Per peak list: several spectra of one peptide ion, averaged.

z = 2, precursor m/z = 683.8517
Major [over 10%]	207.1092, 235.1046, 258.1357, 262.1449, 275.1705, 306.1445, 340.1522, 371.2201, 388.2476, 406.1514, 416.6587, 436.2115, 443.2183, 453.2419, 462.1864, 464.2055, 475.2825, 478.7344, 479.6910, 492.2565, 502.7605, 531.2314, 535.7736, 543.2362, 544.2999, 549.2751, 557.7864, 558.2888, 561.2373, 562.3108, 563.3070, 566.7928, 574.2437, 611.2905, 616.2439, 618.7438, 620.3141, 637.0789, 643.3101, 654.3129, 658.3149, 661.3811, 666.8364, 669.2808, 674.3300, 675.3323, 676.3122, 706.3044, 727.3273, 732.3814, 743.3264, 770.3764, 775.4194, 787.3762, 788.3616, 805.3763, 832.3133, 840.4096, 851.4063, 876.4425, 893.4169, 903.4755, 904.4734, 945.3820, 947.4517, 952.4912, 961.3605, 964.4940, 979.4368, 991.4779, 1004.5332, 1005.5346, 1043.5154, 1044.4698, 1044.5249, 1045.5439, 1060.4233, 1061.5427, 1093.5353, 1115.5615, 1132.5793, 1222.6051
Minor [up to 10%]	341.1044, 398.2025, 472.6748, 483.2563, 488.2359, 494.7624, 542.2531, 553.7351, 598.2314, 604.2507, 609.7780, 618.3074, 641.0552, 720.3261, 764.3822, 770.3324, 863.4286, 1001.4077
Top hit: SFAGTQNVSSLQK [high]
Modifications: none | Chemical formula: C58H95N17O21 | Theoretical neutral mass: 1365.6888 Da | Residues the ladder does not order: S1-F2, Q12-K13
Peak annotations: 207.1092 -> a2, 235.1046 -> b2, 258.1357 -> y2-17, 275.1705 -> y2, 306.1445 -> b3, 371.2201 -> y3-17, 388.2476 -> y3, 436.2115 -> a5, 443.2183 -> internal TQNV, 464.2055 -> b5, 475.2825 -> y4, 502.7605 -> y9^2+, 544.2999 -> y5-18, 557.7864 -> y11-18^2+, 558.2888 -> y11-17^2+, 562.3108 -> y5, 563.3070 -> y5 isotope, 566.7928 -> y11^2+, 574.2437 -> b6-18, 661.3811 -> y6, 675.3323 -> p-17^2+, 706.3044 -> b7, 775.4194 -> y7, 787.3762 -> b8-18, 788.3616 -> b8-17, 805.3763 -> b8, 903.4755 -> y8, 979.4368 -> b10, 1004.5332 -> y9, 1043.5154 -> y10-18, 1044.5249 -> y10-17, 1045.5439 -> y10-17 isotope, 1061.5427 -> y10, 1115.5615 -> y11-17, 1132.5793 -> y11

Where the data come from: Organism: Zea mays. Fragmentation | CID.